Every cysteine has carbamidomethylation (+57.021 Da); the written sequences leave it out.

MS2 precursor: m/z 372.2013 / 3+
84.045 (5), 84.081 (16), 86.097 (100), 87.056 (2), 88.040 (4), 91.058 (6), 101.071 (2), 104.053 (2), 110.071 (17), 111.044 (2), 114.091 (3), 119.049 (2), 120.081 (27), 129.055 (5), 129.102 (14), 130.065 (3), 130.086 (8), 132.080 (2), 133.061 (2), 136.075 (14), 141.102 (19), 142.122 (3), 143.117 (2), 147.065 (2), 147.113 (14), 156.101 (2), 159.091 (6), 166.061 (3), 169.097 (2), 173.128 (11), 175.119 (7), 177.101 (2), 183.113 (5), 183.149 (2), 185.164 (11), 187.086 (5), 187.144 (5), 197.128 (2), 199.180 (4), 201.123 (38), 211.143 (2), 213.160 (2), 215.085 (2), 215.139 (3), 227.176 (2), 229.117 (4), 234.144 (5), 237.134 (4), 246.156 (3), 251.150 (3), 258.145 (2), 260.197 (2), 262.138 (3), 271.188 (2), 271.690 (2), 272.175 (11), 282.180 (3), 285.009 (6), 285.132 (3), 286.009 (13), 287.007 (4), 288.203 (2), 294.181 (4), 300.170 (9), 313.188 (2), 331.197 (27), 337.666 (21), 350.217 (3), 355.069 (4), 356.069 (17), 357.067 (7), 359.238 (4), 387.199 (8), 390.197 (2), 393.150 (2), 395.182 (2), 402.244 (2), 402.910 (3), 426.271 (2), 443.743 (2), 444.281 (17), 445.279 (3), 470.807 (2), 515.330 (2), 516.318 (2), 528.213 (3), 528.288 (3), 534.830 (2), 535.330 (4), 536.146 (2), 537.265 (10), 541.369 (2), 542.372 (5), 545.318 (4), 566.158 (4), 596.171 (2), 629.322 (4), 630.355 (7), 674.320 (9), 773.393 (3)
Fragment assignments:
147.113: y1
262.138: y2
390.197: y3
537.265: y4
674.320: y5
337.666: y5^2+
773.393: y6
387.199: y6^2+
443.743: y7^2+
229.117: b2
129.102: y1-18
130.086: y1-17
187.086: y3-17^2+
88.040: a1
201.123: a2
185.164: int. IV-28
199.180: int. LI-28
213.160: int. IV
227.176: int. LI
237.134: int. VH
285.132: int. HF
350.217: int. IVH
84.045: immonium Q-17
84.081: immonium K-17
86.097: immonium L/I
101.071: immonium Q
110.071: immonium H
120.081: immonium F
Peptide matches:
1. DLIVHFQDK (firm)
Molecular formula: C51H79N13O15
Monoisotopic mass: 1113.5819 Da
Precursor error: +0.2 ppm
Protein: Vacuolar protein sorting-associated protein 8 homolog (Vps8, Q0P5W1)
Location: 636-644
Protein's organism: Mus musculus
Neutral mass: 1113.582 Da
Stretches of unproven order: D1-L2

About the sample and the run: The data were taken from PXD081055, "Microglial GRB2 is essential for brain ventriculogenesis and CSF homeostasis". The origin of the sample is Mus musculus. Sample details: material: whole brain; genotype: wild type (Grb2 fl/fl control). The enzyme used for digestion was trypsin. The fragmentation method was HCD, and the measurements were made on Q Exactive Plus.